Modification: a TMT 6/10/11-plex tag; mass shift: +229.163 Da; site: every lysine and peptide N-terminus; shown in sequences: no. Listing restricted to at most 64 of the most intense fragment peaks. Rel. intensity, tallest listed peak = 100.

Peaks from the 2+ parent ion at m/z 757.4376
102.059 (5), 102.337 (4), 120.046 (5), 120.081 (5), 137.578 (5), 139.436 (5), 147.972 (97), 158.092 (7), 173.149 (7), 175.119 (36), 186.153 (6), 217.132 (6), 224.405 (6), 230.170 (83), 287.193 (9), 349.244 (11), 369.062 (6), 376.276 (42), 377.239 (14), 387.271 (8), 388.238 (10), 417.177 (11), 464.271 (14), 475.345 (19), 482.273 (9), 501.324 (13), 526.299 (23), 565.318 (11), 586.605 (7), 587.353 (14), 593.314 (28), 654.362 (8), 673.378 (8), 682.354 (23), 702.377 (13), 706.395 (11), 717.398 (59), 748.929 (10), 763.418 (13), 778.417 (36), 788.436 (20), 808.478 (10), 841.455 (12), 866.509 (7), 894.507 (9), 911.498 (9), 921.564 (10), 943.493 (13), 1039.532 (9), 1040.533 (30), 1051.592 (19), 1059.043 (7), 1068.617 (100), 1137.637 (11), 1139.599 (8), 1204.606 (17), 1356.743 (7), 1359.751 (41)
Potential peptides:
1. FSELGFEVK | very strong
PTMs: only the fixed ones
Elemental formula: C66[13C]8H114N12[15N]2O19
Calculated mass: 1512.8594 Da
Mass error: +0.8 ppm
Matched intensity: 29%
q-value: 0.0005
From protein: Caspase-6 (CASP6, A0A8C0Z5M7)
Position in protein: 282-290
Species: Canis lupus
Observed mass: 1512.861 Da
Peak annotations:
102.059 5 ?
102.337 4 ?
120.046 5 ?
120.081 5 imm(F)
137.578 5 ?
139.436 5 ?
147.972 97 ?
158.092 7 ?
173.149 7 ?
175.119 36 ?
186.153 6 ?
217.132 6 ?
224.405 6 ?
230.170 83 whole tag
287.193 9 ?
349.244 11 a1
369.062 6 ?
376.276 42 y1
377.239 14 b1
387.271 8 ?
388.238 10 ?
417.177 11 ?
464.271 14 b2
475.345 19 y2
482.273 9 ?
501.324 13 ?
526.299 23 ?
565.318 11 a3
586.605 7 ?
587.353 14 ?
593.314 28 b3
654.362 8 ?
673.378 8 ?
682.354 23 ?
702.377 13 ?
706.395 11 b4
717.398 59 ?
748.929 10 precursor-NH3²⁺
763.418 13 b5
778.417 36 ?
788.436 20 ?
808.478 10 y5
841.455 12 ?
866.509 7 ?
894.507 9 ?
911.498 9 ?
921.564 10 y6
943.493 13 ?
1039.532 9 b7
1040.533 30 ?
1051.592 19 ?
1059.043 7 ?
1068.617 100 ?
1137.637 11 y8
1139.599 8 ?
1204.606 17 ?
1356.743 7 ?
1359.751 41 ?

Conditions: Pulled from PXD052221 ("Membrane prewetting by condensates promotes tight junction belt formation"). The sample was prepared from Canis lupus familiaris. Sample conditions: strain: MDCK-II. Proteins were subjected to digestion with trypsin. The mass spectrometer was Orbitrap Fusion Lumos.